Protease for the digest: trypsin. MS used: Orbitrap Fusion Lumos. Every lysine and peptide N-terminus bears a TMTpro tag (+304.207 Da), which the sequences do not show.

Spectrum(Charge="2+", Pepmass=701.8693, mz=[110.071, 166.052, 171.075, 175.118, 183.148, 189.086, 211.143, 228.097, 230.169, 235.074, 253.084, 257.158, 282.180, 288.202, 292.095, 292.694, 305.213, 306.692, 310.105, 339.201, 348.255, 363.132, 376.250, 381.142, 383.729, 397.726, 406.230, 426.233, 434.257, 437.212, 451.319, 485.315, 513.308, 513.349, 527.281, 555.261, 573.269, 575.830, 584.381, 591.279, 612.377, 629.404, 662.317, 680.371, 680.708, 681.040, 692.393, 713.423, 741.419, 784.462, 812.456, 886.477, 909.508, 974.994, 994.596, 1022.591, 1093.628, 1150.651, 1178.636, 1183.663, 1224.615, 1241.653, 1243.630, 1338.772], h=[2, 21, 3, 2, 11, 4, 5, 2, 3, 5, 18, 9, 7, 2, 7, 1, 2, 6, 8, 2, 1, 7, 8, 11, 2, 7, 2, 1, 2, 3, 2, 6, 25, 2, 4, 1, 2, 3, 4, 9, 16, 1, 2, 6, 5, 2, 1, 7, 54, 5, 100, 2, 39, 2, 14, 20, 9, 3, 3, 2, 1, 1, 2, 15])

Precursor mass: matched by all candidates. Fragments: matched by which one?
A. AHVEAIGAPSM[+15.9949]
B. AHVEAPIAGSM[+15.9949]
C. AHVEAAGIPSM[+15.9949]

Answer: B (AHVEAPIAGSM[+15.9949]). b and y ions matched: 11 for A, 16 for B and 11 for C.

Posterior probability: 0.99
Explained peaks:
y1: 166.052
y2: 253.084
y3: 310.105
y4: 381.142
y6: 591.279
y7: 662.317
b1: 376.250
b2: 513.308
b3: 612.377
b4: 741.419
b5: 812.456
b6: 909.508
b7: 1022.591
b8: 1093.628
b9: 1150.651
b9++: 575.830
y2-CH4SO: 189.086
y2-H2O: 235.074
y3-H2O: 292.095
y4-H2O: 363.132
y6-CH4SO: 527.281
y6-H2O: 573.269
b5-H2O++: 397.726
a1: 348.255
a2: 485.315
a3: 584.381
a4: 713.423
a5: 784.462
a7: 994.596
int. PI-CO: 183.148
int. PI: 211.143
int. API: 282.180
int. PIAG: 339.201
int. PIAGS: 426.233
int. HVEA: 437.212
imm(H): 110.071
tag ion: 305.213